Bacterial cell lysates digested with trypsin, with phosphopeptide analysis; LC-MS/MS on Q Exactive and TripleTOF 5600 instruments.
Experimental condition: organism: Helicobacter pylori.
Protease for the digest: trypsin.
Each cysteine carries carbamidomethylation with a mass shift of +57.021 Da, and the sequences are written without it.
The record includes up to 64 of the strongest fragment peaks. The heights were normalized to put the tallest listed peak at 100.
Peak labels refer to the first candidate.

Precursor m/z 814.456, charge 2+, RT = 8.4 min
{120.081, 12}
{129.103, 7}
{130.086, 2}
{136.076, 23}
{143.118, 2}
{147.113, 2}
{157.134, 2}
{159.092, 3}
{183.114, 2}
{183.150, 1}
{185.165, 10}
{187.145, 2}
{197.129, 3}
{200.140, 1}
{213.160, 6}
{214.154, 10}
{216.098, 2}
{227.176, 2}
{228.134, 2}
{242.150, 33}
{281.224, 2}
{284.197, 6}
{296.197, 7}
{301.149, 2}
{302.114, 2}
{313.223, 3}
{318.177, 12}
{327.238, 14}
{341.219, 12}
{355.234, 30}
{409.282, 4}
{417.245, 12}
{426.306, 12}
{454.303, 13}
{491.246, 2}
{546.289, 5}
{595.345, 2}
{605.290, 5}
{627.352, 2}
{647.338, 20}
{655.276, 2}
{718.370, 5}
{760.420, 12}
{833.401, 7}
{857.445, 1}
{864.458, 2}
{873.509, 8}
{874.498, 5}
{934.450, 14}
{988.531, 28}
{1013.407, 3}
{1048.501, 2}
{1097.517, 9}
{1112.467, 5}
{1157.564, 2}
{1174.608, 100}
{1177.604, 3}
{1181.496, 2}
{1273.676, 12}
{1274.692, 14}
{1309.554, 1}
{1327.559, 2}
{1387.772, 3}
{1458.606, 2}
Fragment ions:
y1 +K	147.113
y3 +NG	318.177
y4 +V	417.245
y5 +E	546.289
y6 +T	647.338
y7 +I	760.420
y8 +L	873.509
y9 +D	988.531
y10 +W	1174.608
y11 +V	1273.676
b3 +AGI	242.150
b4 +L	355.234
b5 +V	454.303
y1-H2O	129.103
y1-NH3	130.086
y3-NH3	301.149
a3	214.154
a4	327.238
a5	426.306
int. LV-CO	185.165
int. LV	213.160
int. IL	227.176
int. GIL	284.197
int. WD	302.114
immonium W	159.092
Plausible peptides:
#1 AGILVWDLITEVNGK (almost certain, 99%)
Calculated monoisotopic mass: 1626.8981 Da
Explained intensity: 68%
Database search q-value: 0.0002
Order taken from the database: A1-I3, N13-G14